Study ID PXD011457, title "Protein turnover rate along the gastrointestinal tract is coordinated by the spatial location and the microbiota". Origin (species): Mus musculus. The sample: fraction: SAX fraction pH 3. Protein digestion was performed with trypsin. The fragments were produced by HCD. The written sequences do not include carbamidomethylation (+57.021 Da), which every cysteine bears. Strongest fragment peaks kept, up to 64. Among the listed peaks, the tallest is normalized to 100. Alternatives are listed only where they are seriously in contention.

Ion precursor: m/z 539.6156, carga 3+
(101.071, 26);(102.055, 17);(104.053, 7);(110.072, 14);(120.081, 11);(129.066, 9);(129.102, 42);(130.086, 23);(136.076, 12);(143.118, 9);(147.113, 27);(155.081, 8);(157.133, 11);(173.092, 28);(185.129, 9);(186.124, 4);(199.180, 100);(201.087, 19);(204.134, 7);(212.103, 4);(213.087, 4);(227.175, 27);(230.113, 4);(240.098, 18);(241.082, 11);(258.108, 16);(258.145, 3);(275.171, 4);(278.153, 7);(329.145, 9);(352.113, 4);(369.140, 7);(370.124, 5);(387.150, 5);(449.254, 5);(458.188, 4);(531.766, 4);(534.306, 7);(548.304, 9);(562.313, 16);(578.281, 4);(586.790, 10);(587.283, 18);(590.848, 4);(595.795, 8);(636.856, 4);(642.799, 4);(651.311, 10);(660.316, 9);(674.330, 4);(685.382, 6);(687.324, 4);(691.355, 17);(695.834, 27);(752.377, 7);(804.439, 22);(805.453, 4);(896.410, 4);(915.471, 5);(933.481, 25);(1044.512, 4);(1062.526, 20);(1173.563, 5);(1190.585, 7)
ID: LLAEQEELERQMK [almost certain, 99%]
Mods: none
Molecular formula: C68H117N19O24S
Error: +0.6 ppm
Backbone bonds with an ion: 11 of 12
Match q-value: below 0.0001
Protein: Switch-associated protein 70 (Swap70, Q6A028)
Protein positions: 330-342
Taxon: Mus musculus
Residues the ladder does not order: R10-Q11
Assigned peaks: 199.180 -> a2; 129.102 -> y1-H2O; 173.092 -> internal AE-CO; 695.834 -> y11^2; 147.113 -> y1; 227.175 -> b2; 101.071 -> Q immonium; 933.481 -> y7; 130.086 -> y1-NH3; 804.439 -> y6; 1062.526 -> y8; 201.087 -> internal AE; 587.283 -> y9-NH3^2; 240.098 -> internal EQ-H2O; 691.355 -> y5; 102.055 -> E immonium; 562.313 -> y4; 258.108 -> internal EQ; 157.133 -> internal LA-CO; 586.790 -> y9-H2O^2; 651.311 -> y10-H2O^2; 185.129 -> internal LA; 329.145 -> internal AEQ; 660.316 -> y10^2; 595.795 -> y9^2; 1190.585 -> y9; 104.053 -> M immonium; 278.153 -> y2; 752.377 -> y12^2; 369.140 -> internal EQE-H2O; 1173.563 -> y9-NH3; 915.471 -> y7-H2O; 387.150 -> internal EQE; 674.330 -> y5-NH3; 458.188 -> internal AEQE; 687.324 -> y11-NH3^2; 230.113 -> internal EQ-CO; 1044.512 -> y8-H2O; 531.766 -> y8^2